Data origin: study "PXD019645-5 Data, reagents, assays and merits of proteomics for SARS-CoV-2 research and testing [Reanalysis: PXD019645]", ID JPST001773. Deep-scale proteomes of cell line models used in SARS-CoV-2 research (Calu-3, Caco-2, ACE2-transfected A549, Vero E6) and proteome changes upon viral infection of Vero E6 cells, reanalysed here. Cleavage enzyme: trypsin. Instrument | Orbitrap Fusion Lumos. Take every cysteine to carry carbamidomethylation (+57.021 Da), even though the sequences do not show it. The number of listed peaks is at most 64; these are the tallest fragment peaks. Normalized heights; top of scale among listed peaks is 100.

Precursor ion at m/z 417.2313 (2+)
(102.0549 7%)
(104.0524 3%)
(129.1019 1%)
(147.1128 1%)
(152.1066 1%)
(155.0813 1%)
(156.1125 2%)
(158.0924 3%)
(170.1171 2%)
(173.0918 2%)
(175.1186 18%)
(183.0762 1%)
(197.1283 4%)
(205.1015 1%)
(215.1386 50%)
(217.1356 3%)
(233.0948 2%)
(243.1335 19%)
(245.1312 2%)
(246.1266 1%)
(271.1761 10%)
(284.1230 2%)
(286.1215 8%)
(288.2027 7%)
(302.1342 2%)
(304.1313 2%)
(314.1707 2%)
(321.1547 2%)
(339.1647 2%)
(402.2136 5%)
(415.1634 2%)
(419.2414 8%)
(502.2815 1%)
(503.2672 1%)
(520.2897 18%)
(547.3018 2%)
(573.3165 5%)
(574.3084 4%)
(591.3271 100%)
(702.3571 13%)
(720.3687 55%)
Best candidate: LEATMLR
Probability: 0.99
Monoisotopic mass: 832.4477 Da
Precursor mass error: +0.4 ppm
Cleavages seen: 6 of 6
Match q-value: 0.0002
Peak annotations: 102.0549 = imm E, 104.0524 = imm M, 155.0813 = internal AT-H2O, 158.0924 = y1-NH3, 173.0918 = internal AT, 175.1186 = y1, 205.1015 = internal TM-CO, 215.1386 = a2, 217.1356 = internal ML-CO, 233.0948 = internal TM, 243.1335 = b2, 245.1312 = internal ML, 271.1761 = y2-NH3, 284.1230 = internal EAT-H2O, 286.1215 = internal ATM-H2O, 288.2027 = y2, 302.1342 = internal EAT, 304.1313 = internal ATM, 314.1707 = b3, 402.2136 = y3-NH3, 419.2414 = y3, 502.2815 = y4-H2O, 503.2672 = y4-NH3, 520.2897 = y4, 573.3165 = y5-H2O, 591.3271 = y5, 702.3571 = y6-H2O, 720.3687 = y6